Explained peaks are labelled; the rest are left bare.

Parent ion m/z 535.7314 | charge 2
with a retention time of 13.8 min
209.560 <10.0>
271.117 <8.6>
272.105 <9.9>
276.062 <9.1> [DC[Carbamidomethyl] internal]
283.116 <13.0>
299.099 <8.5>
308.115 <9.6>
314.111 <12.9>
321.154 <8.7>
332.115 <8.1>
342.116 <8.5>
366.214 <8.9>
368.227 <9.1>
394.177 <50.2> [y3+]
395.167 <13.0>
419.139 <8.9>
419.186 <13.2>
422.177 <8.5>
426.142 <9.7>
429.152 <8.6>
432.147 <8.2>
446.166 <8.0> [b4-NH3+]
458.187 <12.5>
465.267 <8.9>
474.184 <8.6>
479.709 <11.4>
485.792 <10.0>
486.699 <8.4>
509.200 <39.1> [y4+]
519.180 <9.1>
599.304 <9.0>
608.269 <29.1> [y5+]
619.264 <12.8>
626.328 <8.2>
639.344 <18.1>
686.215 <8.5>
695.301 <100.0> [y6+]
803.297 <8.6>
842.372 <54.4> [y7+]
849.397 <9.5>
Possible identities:
#1 NNFSVDC[Carbamidomethyl]SK - very strong
Mods: carbamidomethylation on C7
Chemical formula: C43H67N13O17S
Theoretical neutral mass: 1069.4499 Da
Precursor mass error: -1.5 ppm
Cleavages seen: 5 of 8
Observed mass: 1069.448 Da
Order not fixed by the main ion series: C7-K9

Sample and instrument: Proteins were subjected to digestion with trypsin. Recorded on timsTOF Pro.